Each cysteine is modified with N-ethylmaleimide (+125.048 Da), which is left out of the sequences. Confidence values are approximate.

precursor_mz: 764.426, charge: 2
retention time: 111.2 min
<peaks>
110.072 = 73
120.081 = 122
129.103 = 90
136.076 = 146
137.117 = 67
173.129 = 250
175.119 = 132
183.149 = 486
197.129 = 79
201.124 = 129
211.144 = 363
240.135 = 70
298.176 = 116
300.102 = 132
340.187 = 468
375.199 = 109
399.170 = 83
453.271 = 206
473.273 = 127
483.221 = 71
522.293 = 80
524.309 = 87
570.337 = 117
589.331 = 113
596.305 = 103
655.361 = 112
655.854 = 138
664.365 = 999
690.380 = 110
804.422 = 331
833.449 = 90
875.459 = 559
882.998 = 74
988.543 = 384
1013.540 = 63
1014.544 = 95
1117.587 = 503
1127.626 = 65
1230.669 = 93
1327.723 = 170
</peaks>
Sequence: SLPIEIANTTLAER
Confidence in the match: 99%
Theoretical neutral mass: 1526.8304 Da
Backbone bonds with an ion: 10 of 13
Protein's organism: Drosophila melanogaster
Neutral mass: 1526.837 Da
Assigned peaks:
<peaks>
110.072 = 73 = none
120.081 = 122 = none
129.103 = 90 = none
136.076 = 146 = none
137.117 = 67 = none
173.129 = 250 = a2
175.119 = 132 = y1
183.149 = 486 = internal LP-CO
197.129 = 79 = none
201.124 = 129 = b2
211.144 = 363 = internal LP
240.135 = 70 = none
298.176 = 116 = b3
300.102 = 132 = none
340.187 = 468 = internal PIE
375.199 = 109 = y3
399.170 = 83 = none
453.271 = 206 = internal LPIE
473.273 = 127 = none
483.221 = 71 = none
522.293 = 80 = b5-H2O
524.309 = 87 = internal PIEIA
570.337 = 117 = none
589.331 = 113 = y5
596.305 = 103 = none
655.361 = 112 = y12-H2O(2+)
655.854 = 138 = y12-NH3(2+)
664.365 = 999 = y12(2+)
690.380 = 110 = y6
804.422 = 331 = y7
833.449 = 90 = none
875.459 = 559 = y8
882.998 = 74 = none
988.543 = 384 = y9
1013.540 = 63 = none
1014.544 = 95 = none
1117.587 = 503 = y10
1127.626 = 65 = none
1230.669 = 93 = y11
1327.723 = 170 = y12
</peaks>

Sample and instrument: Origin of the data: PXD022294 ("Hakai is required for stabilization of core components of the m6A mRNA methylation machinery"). Species: Drosophila melanogaster. Digestion protease: trypsin. Note that the data were acquired on Q Exactive Plus with HCD fragmentation.